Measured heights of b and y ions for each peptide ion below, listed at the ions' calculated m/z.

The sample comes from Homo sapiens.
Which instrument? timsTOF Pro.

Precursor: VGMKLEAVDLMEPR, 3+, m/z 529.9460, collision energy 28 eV
272.1717	23	y2
401.2143	81	y3
472.2495	71	b9 2+
529.3167	75	b5
530.2606	51	y9 2+
532.2548	67	y4
645.3389	81	y5
658.3593	30	b6
729.3964	100	b7
744.8811	52	y13 2+
760.3658	88	y6
828.4648	75	b8
930.4713	61	y8
943.4918	80	b9
1056.5758	35	b10
1059.5139	40	y9
1172.5980	19	y10

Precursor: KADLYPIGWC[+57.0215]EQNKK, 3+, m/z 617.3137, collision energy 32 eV
315.1663	87	b3
389.2507	56	y3
428.2504	43	b4
496.7346	73	y7 2+
517.3093	56	y4
522.7793	61	b9 2+
525.2453	80	y8 2+
591.3137	100	b5
630.3137	80	y10 2+
646.3519	65	y5
688.3665	33	b6
711.8453	26	y11 2+
768.3874	63	y12 2+
801.4505	63	b7
806.3825	57	y6
858.4720	49	b8
861.4194	42	y14 2+
992.4619	39	y7
1049.4833	42	y8
1162.5674	37	y9
1259.6201	31	y10

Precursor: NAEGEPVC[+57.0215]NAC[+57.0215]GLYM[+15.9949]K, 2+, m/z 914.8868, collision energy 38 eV
315.1299	86	b3
501.1940	100	b5
598.2467	59	b6
627.3171	53	y5
787.3477	68	y6
857.3458	10	b8
972.4277	57	y8
1328.5796	54	y11